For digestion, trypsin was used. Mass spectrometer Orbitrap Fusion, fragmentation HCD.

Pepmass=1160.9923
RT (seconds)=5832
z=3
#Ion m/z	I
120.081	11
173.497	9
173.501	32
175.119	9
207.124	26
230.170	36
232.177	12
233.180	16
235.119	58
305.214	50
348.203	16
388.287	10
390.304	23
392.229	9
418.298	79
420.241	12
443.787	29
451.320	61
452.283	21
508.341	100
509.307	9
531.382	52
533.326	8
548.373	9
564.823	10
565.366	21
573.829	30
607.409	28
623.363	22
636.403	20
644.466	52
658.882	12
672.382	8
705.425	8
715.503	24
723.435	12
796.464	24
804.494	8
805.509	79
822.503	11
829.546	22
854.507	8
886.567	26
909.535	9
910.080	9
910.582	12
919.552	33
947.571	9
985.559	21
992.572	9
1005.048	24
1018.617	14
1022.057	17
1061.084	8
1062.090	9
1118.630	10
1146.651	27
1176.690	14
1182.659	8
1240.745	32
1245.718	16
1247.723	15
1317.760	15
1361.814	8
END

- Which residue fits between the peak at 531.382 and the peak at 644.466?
  Subtraction gives 113.084, which matches the residue mass of leucine or isoleucine (L/I) (113.084).

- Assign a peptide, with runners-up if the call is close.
  - [TMTpro]-LLLANGMEVALQSEPHLLAGTVNPTVGK[TMTpro] 99%

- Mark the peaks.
  207.124: int(PH-CO), 235.119: int(PH), 305.214: whole tag, 348.203: int(PHL), 390.304: a1+, 418.298: b1+, 451.320: y1+, 508.341: y2+, 531.382: b2+, 607.409: y3+, 644.466: b3+, 715.503: b4+, 805.509: y5+, 829.546: b5+, 854.507: y14++, 886.567: b6+, 919.552: y6+, 1018.617: y7+, 1061.084: b17++, 1118.630: y19++, 1146.651: b8+, 1176.690: y9+, 1245.718: b9+, 1247.723: y10+